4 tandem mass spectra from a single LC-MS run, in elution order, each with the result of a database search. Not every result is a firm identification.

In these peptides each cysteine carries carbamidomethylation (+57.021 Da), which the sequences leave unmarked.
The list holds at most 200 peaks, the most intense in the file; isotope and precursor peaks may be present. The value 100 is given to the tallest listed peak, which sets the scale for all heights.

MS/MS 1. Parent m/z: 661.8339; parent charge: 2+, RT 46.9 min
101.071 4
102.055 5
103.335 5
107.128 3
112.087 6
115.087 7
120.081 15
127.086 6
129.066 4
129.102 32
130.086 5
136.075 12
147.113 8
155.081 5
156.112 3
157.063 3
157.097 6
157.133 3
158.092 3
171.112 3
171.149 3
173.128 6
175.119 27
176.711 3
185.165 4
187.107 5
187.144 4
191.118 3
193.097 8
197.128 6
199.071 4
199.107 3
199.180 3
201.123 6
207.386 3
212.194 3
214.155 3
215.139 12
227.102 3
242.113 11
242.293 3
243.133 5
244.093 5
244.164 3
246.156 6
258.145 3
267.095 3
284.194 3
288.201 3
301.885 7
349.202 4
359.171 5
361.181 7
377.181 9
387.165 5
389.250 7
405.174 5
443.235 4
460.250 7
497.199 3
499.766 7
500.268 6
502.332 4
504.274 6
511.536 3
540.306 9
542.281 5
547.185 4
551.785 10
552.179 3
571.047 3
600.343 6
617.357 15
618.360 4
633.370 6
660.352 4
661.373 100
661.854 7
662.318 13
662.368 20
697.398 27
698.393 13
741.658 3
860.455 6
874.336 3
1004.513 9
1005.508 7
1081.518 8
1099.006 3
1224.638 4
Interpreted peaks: none
Likeliest peptide: none found
Precursor neutral mass: 1321.653 Da

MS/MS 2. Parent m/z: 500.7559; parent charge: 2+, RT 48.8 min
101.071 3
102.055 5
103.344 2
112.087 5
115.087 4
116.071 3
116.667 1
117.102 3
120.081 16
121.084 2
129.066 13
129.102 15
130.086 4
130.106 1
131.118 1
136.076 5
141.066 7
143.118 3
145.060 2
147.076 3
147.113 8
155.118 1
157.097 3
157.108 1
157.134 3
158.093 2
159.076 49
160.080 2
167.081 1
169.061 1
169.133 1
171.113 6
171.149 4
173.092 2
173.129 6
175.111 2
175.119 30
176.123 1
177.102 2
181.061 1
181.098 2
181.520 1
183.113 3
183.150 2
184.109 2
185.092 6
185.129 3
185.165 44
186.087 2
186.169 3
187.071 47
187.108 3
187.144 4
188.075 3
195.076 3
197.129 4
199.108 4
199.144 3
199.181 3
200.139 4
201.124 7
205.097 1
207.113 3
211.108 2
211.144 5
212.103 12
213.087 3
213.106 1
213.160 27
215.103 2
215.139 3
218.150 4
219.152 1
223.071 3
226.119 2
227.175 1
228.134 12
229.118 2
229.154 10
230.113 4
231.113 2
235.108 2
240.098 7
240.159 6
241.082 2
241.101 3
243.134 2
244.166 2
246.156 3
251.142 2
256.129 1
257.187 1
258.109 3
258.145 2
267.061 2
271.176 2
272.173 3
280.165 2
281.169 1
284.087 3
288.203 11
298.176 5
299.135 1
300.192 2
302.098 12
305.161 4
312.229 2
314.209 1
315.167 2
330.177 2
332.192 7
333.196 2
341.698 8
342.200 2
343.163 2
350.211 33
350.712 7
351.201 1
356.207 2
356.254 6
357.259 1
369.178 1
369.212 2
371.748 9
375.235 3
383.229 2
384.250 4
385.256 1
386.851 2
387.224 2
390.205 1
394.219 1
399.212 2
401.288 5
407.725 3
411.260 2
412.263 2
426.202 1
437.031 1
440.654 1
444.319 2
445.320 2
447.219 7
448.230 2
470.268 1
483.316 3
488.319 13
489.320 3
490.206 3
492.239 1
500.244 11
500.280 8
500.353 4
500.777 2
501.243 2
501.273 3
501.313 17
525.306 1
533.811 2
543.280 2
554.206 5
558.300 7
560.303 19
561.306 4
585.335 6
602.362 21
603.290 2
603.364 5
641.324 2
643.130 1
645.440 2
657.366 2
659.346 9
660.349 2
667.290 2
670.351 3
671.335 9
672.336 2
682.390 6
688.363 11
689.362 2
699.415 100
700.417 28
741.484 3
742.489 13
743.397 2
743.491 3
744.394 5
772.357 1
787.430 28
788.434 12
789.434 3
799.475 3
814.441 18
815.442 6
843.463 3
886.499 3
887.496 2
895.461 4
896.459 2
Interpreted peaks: 175.119 = y1 +R, 288.203 = y2 +L, 401.288 = y3 +L, 488.319 = y4 +S, 602.362 = y5 +N, 699.415 = y6 +P, 350.211 = y6^2+, 814.441 = y7 +D, 407.725 = y7^2+, 187.071 = b2 +DA, 302.098 = b3 +D, 157.108 = y1-18, 158.093 = y1-17, 271.176 = y2-17, 585.335 = y5-17, 682.390 = y6-17, 341.698 = y6-17^2+, 399.212 = y7-17^2+, 169.061 = b2-18, 284.087 = b3-18, 159.076 = a2, 492.239 = precursor-17^2+, 173.129 = internal-SL-28, 183.113 = internal-SL-18, 184.109 = internal-PN-28, 185.092 = internal-DP-28, 199.181 = internal-LL-28, 201.124 = internal-SL, 212.103 = internal-PN, 213.087 = internal-DP, 227.175 = internal-LL, 299.135 = internal-PNS, 314.209 = internal-SLL, 315.167 = internal-NSL, 525.306 = internal-PNSLL, 112.087 = immonium R-17, 160.080 = a2 M+1, 176.123 = y1 M+1, 188.075 = b2 M+1, 213.106 = internal-PN M+1, 342.200 = y6-17^2+ M+1, 350.712 = y6^2+ M+1, 489.320 = y4 M+1, 603.364 = y5 M+1, 700.417 = y6 M+1, 815.442 = y7 M+1
Likeliest peptide: DADPNSLLR
Posterior probability: 98%
Molecular formula: C41H69N13O16
Monoisotopic mass: 999.4985 Da
Bond coverage: 7 of 8
Organism: Stylophora pistillata
Precursor neutral mass: 999.497 Da

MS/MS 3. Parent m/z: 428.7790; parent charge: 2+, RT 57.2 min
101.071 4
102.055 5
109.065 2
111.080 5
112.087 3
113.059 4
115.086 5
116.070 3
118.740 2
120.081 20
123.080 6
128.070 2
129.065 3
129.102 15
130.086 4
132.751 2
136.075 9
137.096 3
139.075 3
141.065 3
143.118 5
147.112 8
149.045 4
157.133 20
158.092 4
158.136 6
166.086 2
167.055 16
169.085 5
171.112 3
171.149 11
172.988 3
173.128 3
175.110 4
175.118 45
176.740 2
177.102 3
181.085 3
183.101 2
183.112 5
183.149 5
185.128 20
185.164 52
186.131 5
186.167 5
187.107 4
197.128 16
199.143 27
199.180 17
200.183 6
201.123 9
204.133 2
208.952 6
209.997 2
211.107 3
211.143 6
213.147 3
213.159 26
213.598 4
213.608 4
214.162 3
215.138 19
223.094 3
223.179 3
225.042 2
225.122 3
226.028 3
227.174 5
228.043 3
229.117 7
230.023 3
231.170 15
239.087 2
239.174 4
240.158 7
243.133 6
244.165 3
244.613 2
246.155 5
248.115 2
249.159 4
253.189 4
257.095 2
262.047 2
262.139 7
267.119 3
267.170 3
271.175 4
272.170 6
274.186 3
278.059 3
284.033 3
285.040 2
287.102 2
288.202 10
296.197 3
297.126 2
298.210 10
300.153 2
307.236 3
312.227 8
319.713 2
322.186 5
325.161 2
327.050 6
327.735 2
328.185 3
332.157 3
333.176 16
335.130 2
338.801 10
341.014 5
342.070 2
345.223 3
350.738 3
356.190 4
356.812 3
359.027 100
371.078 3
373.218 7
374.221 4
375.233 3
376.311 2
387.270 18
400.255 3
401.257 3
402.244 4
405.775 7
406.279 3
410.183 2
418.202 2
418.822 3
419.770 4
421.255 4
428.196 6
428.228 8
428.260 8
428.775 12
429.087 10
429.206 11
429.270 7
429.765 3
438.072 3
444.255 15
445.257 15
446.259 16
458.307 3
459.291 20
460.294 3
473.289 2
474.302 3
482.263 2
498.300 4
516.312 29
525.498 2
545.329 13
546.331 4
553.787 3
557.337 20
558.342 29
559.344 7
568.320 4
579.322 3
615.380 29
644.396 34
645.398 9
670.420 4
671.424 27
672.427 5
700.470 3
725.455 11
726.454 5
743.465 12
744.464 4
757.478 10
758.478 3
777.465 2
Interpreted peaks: 147.112 = y1 +K, 262.139 = y2 +D, 333.176 = y3 +A, 446.259 = y4 +I, 545.329 = y5 +V, 644.396 = y6 +V, 757.478 = y7 +L, 213.159 = b2 +VL, 312.227 = b3 +V, 129.102 = y1-18, 130.086 = y1-17, 185.164 = a2, 419.770 = precursor-18^2+, 428.775 = precursor^2+, 186.167 = a2 M+1, 214.162 = b2 M+1, 546.331 = y5 M+1, 645.398 = y6 M+1, 758.478 = y7 M+1
Likeliest peptide: VLVVIADK
Posterior probability: 98%
Molecular formula: C40H73N9O11
Monoisotopic mass: 855.5430 Da
Bond coverage: 7 of 7
Precursor neutral mass: 855.543 Da

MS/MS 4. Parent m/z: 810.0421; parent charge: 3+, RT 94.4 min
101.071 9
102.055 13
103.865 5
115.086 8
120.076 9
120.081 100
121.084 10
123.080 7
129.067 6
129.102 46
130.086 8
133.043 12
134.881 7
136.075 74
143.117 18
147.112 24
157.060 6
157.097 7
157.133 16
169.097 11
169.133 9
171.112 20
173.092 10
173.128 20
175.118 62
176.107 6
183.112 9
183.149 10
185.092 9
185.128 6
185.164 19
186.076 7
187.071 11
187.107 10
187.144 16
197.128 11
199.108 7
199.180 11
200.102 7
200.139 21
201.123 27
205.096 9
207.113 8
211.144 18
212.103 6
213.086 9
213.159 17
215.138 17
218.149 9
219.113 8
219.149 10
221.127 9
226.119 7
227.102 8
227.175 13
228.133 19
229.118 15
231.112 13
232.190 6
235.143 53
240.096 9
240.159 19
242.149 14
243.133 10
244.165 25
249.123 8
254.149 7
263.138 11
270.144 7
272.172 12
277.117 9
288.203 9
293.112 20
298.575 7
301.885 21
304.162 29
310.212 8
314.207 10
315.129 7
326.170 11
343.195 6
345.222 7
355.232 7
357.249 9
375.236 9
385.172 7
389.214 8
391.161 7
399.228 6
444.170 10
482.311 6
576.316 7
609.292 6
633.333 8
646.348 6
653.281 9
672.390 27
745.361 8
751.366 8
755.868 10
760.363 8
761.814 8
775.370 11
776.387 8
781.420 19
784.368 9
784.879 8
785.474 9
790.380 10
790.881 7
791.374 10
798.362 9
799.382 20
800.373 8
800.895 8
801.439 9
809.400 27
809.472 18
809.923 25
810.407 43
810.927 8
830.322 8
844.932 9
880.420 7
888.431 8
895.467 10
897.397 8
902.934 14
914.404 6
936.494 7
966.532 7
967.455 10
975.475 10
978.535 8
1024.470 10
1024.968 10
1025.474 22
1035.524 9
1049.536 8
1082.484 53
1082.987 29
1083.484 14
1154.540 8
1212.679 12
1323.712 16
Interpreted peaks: none
Likeliest peptide: not identified
Precursor neutral mass: 2427.104 Da

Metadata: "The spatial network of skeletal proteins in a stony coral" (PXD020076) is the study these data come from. The sample was taken from Stylophora pistillata. Bleached skeletal powder cross-linked with BS3 (5 or 10 mM), decalcified in 0.5 M EDTA into soluble and insoluble fractions, SDS-PAGE stacked, in-gel trypsin digestion; C18 reversed-phase LC-MS/MS on Q Exactive HF, cross-link search. Conditions of this sample: material: skeleton (cleaned skeletal powder); treatment: BS3 cross-linking; extract: EDTA-insoluble skeletal organic matrix. The sample was digested using trypsin. The mass spectrometer was Q Exactive HF.